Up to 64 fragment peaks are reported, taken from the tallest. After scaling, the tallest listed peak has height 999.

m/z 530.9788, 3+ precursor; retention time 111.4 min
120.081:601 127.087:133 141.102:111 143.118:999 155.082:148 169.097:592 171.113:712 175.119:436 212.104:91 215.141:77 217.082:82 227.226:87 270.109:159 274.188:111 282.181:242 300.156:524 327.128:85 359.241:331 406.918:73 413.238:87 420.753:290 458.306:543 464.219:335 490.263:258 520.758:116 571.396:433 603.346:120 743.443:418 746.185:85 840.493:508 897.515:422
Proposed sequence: AVELPALGPGDLVALR (confidence 99%)
Mods: none | Theoretical neutral mass: 1589.9141 Da | Bonds covered: 10 of 15 | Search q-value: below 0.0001 | Protein: Diaminopimelate decarboxylase (lysA, A1B3L8) | Protein's organism: Paracoccus denitrificans | Order not shown by the fragments: A1-V2, P5-L7, G10-D11, A14-L15
Assignments: y1 (175.12) | y3 (359.24) | y4 (458.31) | y5 (571.40) | y7 (743.44) | y8 (840.49) | y8++ (420.75) | y9 (897.52) | b2 (171.11) | b3 (300.16) | b4 (413.24) | a2 (143.12) | internal-GP-CO (127.09) | internal-PA-CO (141.10) | internal-GP (155.08) | internal-PA (169.10) | internal-GPG (212.10) | internal-PGD (270.11) | internal-LPA (282.18) | internal-GPGD (327.13)

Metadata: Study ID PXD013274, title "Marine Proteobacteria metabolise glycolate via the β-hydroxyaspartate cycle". This sample is of Paracoccus denitrificans PD1222 origin. The sample: strain: PD1222; material: cells; time: mid-exponential phase; extract: SDS lysate, tryptic peptides (SP3). Protein digestion was performed with trypsin. The mass spectrometer used for acquisition was Q Exactive.